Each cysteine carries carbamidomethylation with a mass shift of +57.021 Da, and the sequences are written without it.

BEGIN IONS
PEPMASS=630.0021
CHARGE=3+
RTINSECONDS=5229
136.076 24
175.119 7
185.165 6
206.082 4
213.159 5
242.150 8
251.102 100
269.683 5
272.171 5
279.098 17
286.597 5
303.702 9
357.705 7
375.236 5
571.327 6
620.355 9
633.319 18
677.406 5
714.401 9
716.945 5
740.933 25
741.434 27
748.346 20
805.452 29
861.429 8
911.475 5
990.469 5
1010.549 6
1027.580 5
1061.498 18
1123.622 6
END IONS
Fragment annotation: immonium Y = 136.076; y1 = 175.119; LV-CO internal = 185.165; LV internal = 213.159; GAL internal = 242.150; a2 = 251.102; y2 = 272.171; b2 = 279.098; y6^2 = 357.705; y11^2 = 620.355; y6 = 714.401; y14^2 = 740.933; y14^2 M+1 = 741.434; b7 = 748.346; y15^2 = 805.452; b8 = 861.429; y8-NH3 = 911.475; y9-NH3 = 1010.549; y9 = 1027.580; y10-NH3 = 1123.622
Proposed peptide: DYEGALVIVVDTANRPR 0.99
Elemental formula: C82H134N24O27
Monoisotopic mass: 1886.9850 Da
Precursor mass error: -0.3 ppm
Explained intensity: 80%
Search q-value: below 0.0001
Source protein: Probable bifunctional oligoribonuclease and PAP phosphatase NrnA (nrnA, Q8DTN6)
Protein's organism: Streptococcus mutans
Order not fixed by the main ion series: D1-Y2, G4-L6, V9-D11, T12-R15

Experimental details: The biological source of the sample is Streptococcus mutans serotype C. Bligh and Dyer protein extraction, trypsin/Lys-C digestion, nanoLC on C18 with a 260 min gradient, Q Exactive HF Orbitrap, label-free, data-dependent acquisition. Experimental condition: material: cytoplasmic membrane; medium: Terleckyj defined medium; genotype: sfp deletion. Protease: trypsin. Spectrometer: Q Exactive HF.